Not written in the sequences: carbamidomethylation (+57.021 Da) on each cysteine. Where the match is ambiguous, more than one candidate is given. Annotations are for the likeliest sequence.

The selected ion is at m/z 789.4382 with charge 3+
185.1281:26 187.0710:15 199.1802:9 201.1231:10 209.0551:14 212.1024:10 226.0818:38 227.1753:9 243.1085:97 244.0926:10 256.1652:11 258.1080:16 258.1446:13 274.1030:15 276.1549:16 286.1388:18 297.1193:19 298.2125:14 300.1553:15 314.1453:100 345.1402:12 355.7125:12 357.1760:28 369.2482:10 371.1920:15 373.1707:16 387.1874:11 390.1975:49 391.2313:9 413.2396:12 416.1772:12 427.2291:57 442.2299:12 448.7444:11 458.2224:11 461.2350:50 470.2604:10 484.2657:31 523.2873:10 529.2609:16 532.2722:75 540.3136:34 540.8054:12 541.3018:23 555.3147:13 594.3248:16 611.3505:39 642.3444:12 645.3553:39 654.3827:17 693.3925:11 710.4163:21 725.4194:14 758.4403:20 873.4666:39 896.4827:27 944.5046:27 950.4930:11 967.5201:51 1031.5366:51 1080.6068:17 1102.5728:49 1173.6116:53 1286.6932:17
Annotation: [(276.1549, "y2 +EK"), (390.1975, "y3 +N"), (461.2350, "y4 +A"), (532.2722, "y5 +A"), (645.3553, "y6 +I"), (758.4403, "y7 +I"), (873.4666, "y8 +D"), (944.5046, "y9 +A"), (1031.5366, "y10 +S"), (1102.5728, "y11 +A"), (1173.6116, "y12 +A"), (1286.6932, "y13 +I"), (243.1085, "b2 +NQ"), (314.1453, "b3 +A"), (427.2291, "b4 +L"), (540.3136, "b5 +I"), (611.3505, "b6 +A"), (710.4163, "b7 +V"), (896.4827, "b9 +AD"), (967.5201, "b10 +A"), (1080.6068, "b11 +L"), (258.1446, "y2-H2O"), (373.1707, "y3-NH3"), (226.0818, "b2-NH3"), (297.1193, "b3-NH3"), (523.2873, "b5-NH3"), (594.3248, "b6-NH3"), (693.3925, "b7-NH3"), (950.4930, "b10-NH3"), (185.1281, "int. AL"), (187.0710, "int. AD"), (199.1802, "int. LI-CO"), (227.1753, "int. LI"), (244.0926, "int. NE"), (256.1652, "int. IAA"), (258.1080, "int. ADA"), (274.1030, "int. SAD"), (286.1388, "int. VAD"), (298.2125, "int. ALI"), (300.1553, "int. DAL"), (345.1402, "int. ASAD"), (357.1760, "int. AVAD"), (369.2482, "int. ALIA"), (371.1920, "int. ADAL"), (387.1874, "int. SADI"), (413.2396, "int. DALI")]
First choice: NQALIAVADALIAASADIIAANEK, confident
Mods: none
Calculated mass: 2365.2853 Da
Precursor mass error: +3.2 ppm
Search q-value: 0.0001

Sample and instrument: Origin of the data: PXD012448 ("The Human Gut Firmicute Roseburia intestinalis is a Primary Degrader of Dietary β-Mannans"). Taxonomy: Roseburia intestinalis L1-82. For digestion, trypsin was used. Instrument = Q Exactive; fragmentation = HCD.